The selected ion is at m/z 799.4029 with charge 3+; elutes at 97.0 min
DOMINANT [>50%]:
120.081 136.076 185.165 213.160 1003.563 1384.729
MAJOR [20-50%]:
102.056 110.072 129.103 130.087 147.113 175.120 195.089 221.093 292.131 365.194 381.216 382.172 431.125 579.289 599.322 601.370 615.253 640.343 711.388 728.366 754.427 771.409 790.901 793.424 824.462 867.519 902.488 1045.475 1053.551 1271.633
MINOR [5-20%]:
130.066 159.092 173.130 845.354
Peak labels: 147.113 = y1 +K, 640.343 = y5, 711.388 = y6 +A, 824.462 = y7 +I, 365.194 = b3 +LNH, 129.103 = y1-H2O, 130.087 = y1-NH3, 1271.633 = y11-NH3, 110.072 = Imm-H, 120.081 = Imm-F, 159.092 = Imm-W
Candidate: LNHVGDWGTQFGM[Oxidation]LIAHLQDK - fairly confident, 90%
Formula: C107H162N30O31S | Error: +5.2 ppm | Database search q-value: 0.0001 | Order not fixed by the main ion series: L1-H3, V4-L14, H17-D20

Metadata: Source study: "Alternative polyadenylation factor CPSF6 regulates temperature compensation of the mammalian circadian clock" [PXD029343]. organism=Homo sapiens. Sample conditions: strain: U-2 OS; material: cells. enzyme=trypsin. Run on Q Exactive HF, fragmented with HCD.